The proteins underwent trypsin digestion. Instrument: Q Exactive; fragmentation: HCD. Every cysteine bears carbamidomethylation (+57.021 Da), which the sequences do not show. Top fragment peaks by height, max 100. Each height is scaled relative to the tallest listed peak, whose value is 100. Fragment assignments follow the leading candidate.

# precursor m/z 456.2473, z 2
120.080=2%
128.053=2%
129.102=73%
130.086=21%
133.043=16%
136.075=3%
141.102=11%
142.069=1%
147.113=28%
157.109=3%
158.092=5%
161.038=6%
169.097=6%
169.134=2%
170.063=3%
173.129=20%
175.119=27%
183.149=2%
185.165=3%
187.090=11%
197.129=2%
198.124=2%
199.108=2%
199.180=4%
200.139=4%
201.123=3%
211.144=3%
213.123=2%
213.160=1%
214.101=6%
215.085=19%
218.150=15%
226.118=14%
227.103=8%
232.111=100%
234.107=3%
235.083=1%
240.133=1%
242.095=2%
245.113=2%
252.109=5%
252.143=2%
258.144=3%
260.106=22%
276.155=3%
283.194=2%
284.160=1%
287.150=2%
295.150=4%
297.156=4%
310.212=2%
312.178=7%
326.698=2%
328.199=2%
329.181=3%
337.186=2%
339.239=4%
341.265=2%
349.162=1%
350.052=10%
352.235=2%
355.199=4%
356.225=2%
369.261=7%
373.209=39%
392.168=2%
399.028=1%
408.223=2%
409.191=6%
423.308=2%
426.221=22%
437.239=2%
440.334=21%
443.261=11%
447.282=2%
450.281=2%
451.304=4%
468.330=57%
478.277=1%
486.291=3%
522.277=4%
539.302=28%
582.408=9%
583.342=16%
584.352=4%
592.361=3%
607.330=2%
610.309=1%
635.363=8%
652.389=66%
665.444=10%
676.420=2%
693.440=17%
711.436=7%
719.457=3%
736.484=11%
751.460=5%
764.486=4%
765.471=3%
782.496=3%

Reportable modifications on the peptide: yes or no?
No modifications to list.

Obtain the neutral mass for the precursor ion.
910.480 Da, where the mass equals 2 times (m/z − 1.00728).

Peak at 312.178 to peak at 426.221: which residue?
Difference 114.043, in line with asparagine (N) (residue mass 114.043).

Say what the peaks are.
232.111 -> a2 | 652.389 -> y5 | 539.302 -> y4 | 175.119 -> y1 | 260.106 -> b2 | 426.221 -> y3 | 133.043 -> a1 | 635.363 -> y5-17 | 312.178 -> y2 | 409.191 -> y3-17 | 751.460 -> y6 | 158.092 -> y1-17 | 522.277 -> y4-17 | 295.150 -> y2-17 | 157.109 -> y1-18 | 242.095 -> b2-18 | 326.698 -> y5(2+) | 478.277 -> int LINH

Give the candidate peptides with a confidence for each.
CVLINHR
Match confidence: 0.99
Another precursor seems to contribute: SLKPLPEK [z=2] - 147.113 -> y1 | 201.123 -> b2 | 276.155 -> y2 | 373.209 -> y3 | 486.291 -> y4 | 583.342 -> y5 | 711.436 -> y6